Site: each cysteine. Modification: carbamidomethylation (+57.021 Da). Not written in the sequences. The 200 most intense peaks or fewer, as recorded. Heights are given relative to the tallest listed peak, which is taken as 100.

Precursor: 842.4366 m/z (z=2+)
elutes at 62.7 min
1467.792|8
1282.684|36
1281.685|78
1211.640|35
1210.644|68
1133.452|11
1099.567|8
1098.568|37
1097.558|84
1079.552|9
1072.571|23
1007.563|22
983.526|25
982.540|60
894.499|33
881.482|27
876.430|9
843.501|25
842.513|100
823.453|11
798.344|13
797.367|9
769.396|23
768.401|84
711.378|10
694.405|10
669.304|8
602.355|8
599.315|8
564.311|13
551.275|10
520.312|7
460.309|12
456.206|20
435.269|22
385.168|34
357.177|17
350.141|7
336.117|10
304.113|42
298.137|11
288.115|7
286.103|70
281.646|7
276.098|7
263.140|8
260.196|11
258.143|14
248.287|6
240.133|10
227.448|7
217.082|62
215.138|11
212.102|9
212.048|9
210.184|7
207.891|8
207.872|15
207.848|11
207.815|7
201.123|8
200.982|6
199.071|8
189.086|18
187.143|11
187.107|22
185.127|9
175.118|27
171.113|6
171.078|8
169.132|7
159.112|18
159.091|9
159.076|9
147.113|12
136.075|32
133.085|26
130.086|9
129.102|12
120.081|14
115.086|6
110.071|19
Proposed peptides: {"SESVALDTLGFEFLR": "confident"}
Modifications: none
Theoretical neutral mass: 1682.8516 Da
Mass error: +4.2 ppm
Explained intensity: 58%
Cleavages seen: 12 of 14
Cleavage: one end was not made by the enzyme
Labelled peaks:
768.401,y6
1097.558,y9
1281.685,y11
286.103,b3-H2O
1210.644,y10
217.082,b2
982.540,y8
304.113,b3
1098.568,y9 iso1
1282.684,y11 iso1
1211.640,y10 iso1
385.168,b4-H2O
175.118,y1
881.482,y7
435.269,y3
187.107,int. SV
456.206,b5-H2O
189.086,a2
159.112,int. SV-CO
120.081,imm. F
258.143,int. SVA
564.311,y4
215.138,int. TL
187.143,int. TL-CO
240.133,int. SVA-H2O
711.378,y5
1079.552,y9-H2O
185.127,int. AL
199.071,b2-H2O
1099.567,y9 iso2
1467.792,y13
171.113,int. VA

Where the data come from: Digestion of the proteins employed trypsin. Which instrument and fragmentation? Q Exactive and HCD.